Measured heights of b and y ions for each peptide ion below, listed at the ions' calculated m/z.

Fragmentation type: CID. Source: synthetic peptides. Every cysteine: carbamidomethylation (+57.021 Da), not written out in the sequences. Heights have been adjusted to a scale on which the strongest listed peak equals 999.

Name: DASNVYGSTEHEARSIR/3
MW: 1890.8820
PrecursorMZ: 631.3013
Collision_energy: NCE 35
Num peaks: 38
187.07 12 b2
188.12 1 y3++
266.17 4 y4++
274.10 12 b3
288.20 5 y2
301.69 25 y5++
366.21 7 y6++
375.24 4 y3
388.15 32 b4
487.21 175 b5
499.26 13 y8++
531.34 3 y4
549.79 18 y9++
581.24 7 b11++
593.30 118 y10++
602.37 22 y5
621.81 153 y11++
645.77 3 b12++
650.28 28 b6
703.34 999 y12++
707.30 7 b7
731.42 4 y6
752.88 324 y13++
759.33 7 b14++
794.33 6 b8
802.85 13 b15++
809.90 283 y14++
853.42 393 y15++
859.39 10 b16++
868.47 6 y7
895.38 31 b9
997.52 1 y8
1024.42 1 b10
1098.57 1 y9
1161.48 1 b11
1185.60 1 y10
1290.52 3 b12
1405.68 1 y12

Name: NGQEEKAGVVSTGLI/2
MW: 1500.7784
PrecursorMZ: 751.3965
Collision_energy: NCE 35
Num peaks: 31
245.19 41 y2
300.13 39 b3
302.21 49 y3
379.18 51 b7++
403.26 130 y4
429.17 65 b4
457.22 64 b9++
490.29 397 y5
506.76 48 b10++
537.31 40 y11++
550.27 12 b11++
558.22 186 b5
589.36 468 y6
629.31 451 b13++
665.86 106 y13++
685.85 999 b14++
686.31 756 b6
688.42 135 y7
694.38 500 y14++
745.45 9 y8
757.35 33 b7
814.37 90 b8
816.48 121 y9
913.44 547 b9
944.58 107 y10
1012.51 892 b10
1073.62 98 y11
1099.54 151 b11
1200.59 161 b12
1202.66 114 y12
1257.61 82 b13

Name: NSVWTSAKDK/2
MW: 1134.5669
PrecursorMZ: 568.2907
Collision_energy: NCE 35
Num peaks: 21
202.08 93 b2
262.14 50 y2
301.15 263 b3
325.18 3 y6++
390.23 24 y3
418.22 27 y7++
461.27 43 y4
467.75 208 y8++
487.23 80 b4
495.24 7 b9++
511.27 148 y9++
548.30 151 y5
588.28 25 b5
649.35 376 y6
675.31 7 b6
746.35 9 b7
835.43 999 y7
874.44 10 b8
934.50 183 y8
989.47 68 b9
1021.53 5 y9

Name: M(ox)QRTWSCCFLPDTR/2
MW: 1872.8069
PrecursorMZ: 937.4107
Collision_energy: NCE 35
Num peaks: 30
276.10 590 b2
276.17 590 y2
391.19 21 y3
432.20 11 b3
483.70 2 b7++
488.25 118 y4
533.25 18 b4
563.71 10 b8++
578.25 15 y9++
601.33 58 y5
637.25 3 b9++
693.79 22 b10++
719.33 25 b5
742.32 14 b11++
748.40 31 y6
806.36 38 b6
863.89 87 y13++
908.43 66 y7
966.39 4 b7
1068.46 23 y8
1126.42 15 b8
1155.49 47 y9
1273.49 25 b9
1341.57 47 y10
1386.58 124 b10
1442.62 39 y11
1483.63 3 b11
1598.65 999 b12
1598.72 999 y12
1699.70 16 b13

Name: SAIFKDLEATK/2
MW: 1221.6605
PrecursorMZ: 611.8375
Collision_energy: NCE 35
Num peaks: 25
248.16 80 y2
272.16 204 b3
319.20 204 y3
388.22 2 b7++
402.73 70 y7++
419.23 82 b4
448.24 99 y4
452.74 3 b8++
476.26 468 y8++
488.26 6 b9++
532.80 959 y9++
538.78 22 b10++
547.32 42 b5
561.32 359 y5
568.32 76 y10++
662.35 230 b6
676.35 715 y6
775.43 68 b7
804.45 744 y7
904.48 237 b8
951.51 999 y8
975.51 130 b9
1064.60 123 y9
1076.56 120 b10
1135.64 1 y10

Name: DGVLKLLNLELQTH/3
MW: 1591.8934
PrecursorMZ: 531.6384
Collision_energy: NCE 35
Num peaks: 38
156.08 8 y1
173.06 20 b2
193.10 2 y3++
249.64 34 y4++
257.12 33 y2
257.16 33 b5++
272.12 203 b3
313.70 2 b6++
314.16 21 y5++
370.70 116 y6++
385.18 168 y3
385.21 168 b4
427.72 150 y7++
483.80 133 b9++
484.26 112 y8++
498.27 470 y4
513.30 113 b5
540.81 20 y9++
548.32 143 b10++
604.85 199 y10++
604.87 199 b11++
626.39 32 b6
627.31 350 y5
661.40 999 y11++
668.90 38 b12++
710.93 84 y12++
719.42 18 b13++
739.44 131 y13++
739.47 131 b7
740.39 139 y6
853.51 158 b8
854.44 107 y7
966.60 45 b9
967.52 41 y8
1080.60 9 y9
1095.64 36 b10
1208.70 1 y10
1208.72 1 b11

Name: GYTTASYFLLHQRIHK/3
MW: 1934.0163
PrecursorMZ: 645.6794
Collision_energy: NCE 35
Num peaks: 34
199.13 6 y3++
221.09 41 b2
277.18 14 y4++
284.17 8 y2
322.14 49 b3
341.21 8 y5++
397.26 2 y3
409.74 18 y6++
423.19 9 b4
466.28 19 y7++
494.22 21 b5
522.82 18 y8++
553.36 15 y4
581.26 9 b6
627.81 110 b11++
677.89 79 y10++
681.42 7 y5
691.84 17 b12++
721.41 361 y11++
744.32 9 b7
756.93 405 y12++
769.89 14 b13++
807.45 646 y13++
818.47 8 y6
826.43 5 b14++
857.97 999 y14++
894.96 75 b15++
931.56 3 y7
939.50 1 y15++
1004.47 3 b9
1044.64 1 y8
1117.56 1 b10
1254.62 2 b11
1651.86 1 b14

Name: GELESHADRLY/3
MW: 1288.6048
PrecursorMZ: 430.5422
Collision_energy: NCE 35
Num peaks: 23
182.08 16 y1
187.07 386 b2
226.14 5 y3++
283.65 4 y4++
300.16 76 b3
327.15 10 b6++
362.67 3 b7++
387.70 51 y6++
429.20 1 b4
431.21 37 y7++
451.27 9 y3
498.23 3 b9++
516.23 4 b5
552.28 999 y9++
566.29 20 y4
616.80 3 y10++
637.33 62 y5
653.29 3 b6
724.33 1 b7
774.39 2 y6
839.35 1 b8
861.42 4 y7
990.46 1 y8

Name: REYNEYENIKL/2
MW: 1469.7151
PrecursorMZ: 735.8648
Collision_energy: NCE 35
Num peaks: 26
260.20 160 y2
286.15 12 b2
346.65 2 b5++
373.28 22 y3
390.22 2 y6++
428.19 19 b6++
449.21 20 b3
487.32 60 y4
492.71 62 b7++
549.73 45 b8++
563.26 42 b4
593.29 1 y9++
606.27 157 b9++
616.37 24 y5
657.81 3 y10++
692.30 226 b5
779.43 52 y6
855.36 227 b6
908.47 5 y7
984.41 259 b7
1022.52 6 y8
1098.45 430 b8
1185.58 13 y9
1211.53 999 b9
1314.62 8 y10
1339.63 15 b10

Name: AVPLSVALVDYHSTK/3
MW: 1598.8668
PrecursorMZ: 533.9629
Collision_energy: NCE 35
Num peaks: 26
171.11 999 b2
248.16 3 y2
268.17 16 b3
318.16 16 y5++
335.19 15 y3
375.67 14 y6++
381.25 27 b4
425.21 25 y7++
468.28 46 b5
517.27 87 y9++
566.80 73 y10++
567.35 73 b6
610.32 285 y11++
633.35 7 b12++
635.31 29 y5
638.39 11 b7
666.86 198 y12++
676.86 27 b13++
715.39 168 y13++
750.34 39 y6
751.47 16 b8
764.92 23 y14++
849.41 11 y7
850.54 3 b9
962.49 3 y8
1033.53 3 y9

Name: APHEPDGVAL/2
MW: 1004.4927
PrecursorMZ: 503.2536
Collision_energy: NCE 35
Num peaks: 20
169.10 2 b2
203.14 311 y2
302.21 3 y3
306.16 12 b3
324.14 1 b6++
352.65 7 b7++
359.23 18 y4
402.19 299 b8++
435.20 62 b4
437.71 999 b9++
467.74 8 y9++
532.25 3 b5
571.31 72 y6
647.28 50 b6
700.35 12 y7
704.30 18 b7
803.37 789 b8
837.41 3 y8
874.41 291 b9
934.46 1 y9

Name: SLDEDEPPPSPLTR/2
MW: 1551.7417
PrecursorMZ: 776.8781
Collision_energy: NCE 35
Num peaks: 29
276.17 7 y2
316.15 13 b3
384.22 5 y7++
389.25 3 y3
432.75 38 y8++
445.19 23 b4
486.30 152 y4
497.27 5 y9++
554.79 1 y10++
560.22 58 b5
573.34 15 y5
619.31 8 y11++
670.39 47 y6
676.82 27 y12++
689.26 296 b6
733.36 4 y13++
767.44 207 y7
786.32 12 b7
864.49 999 y8
883.37 24 b8
980.42 10 b9
993.54 68 y9
1067.45 91 b10
1108.56 35 y10
1164.51 1 b11
1237.61 10 y11
1277.59 11 b12
1352.63 6 y12
1378.64 15 b13

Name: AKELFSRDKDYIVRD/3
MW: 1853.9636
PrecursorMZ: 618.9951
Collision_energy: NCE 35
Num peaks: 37
195.11 3 y3++
200.14 30 b2
290.15 3 y2
295.17 2 b5++
329.18 32 b3
333.18 1 y5++
389.21 25 y3
416.74 3 b7++
442.27 24 b4
454.75 47 y7++
474.25 25 b8++
502.30 45 y4
512.26 7 y8++
538.30 99 b9++
589.33 54 b5
590.31 49 y9++
595.81 180 b10++
633.83 47 y10++
665.36 201 y5
676.37 3 b6
677.34 20 b11++
707.36 266 y11++
733.89 36 b12++
763.90 209 y12++
780.39 88 y6
783.42 7 b13++
828.42 999 y13++
832.47 6 b7
861.47 5 b14++
892.47 15 y14++
908.48 52 y7
947.49 28 b8
1023.51 10 y8
1075.59 3 b9
1179.61 1 y9
1190.62 1 b10
1353.68 1 b11

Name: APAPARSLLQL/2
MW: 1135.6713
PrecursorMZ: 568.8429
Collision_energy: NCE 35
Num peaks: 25
169.10 40 b2
240.13 108 b3
260.16 93 y2
326.18 2 b7++
337.19 10 b4
373.24 56 y3
382.72 5 b8++
400.75 1 y7++
408.22 13 b5
439.27 43 b9++
449.28 171 y8++
484.80 148 y9++
486.33 14 y4
503.30 999 b10++
533.32 195 y10++
564.33 12 b6
651.36 12 b7
729.46 16 y6
764.44 137 b8
800.50 19 y7
877.53 351 b9
897.55 392 y8
968.59 126 y9
1005.58 19 b10
1065.64 5 y10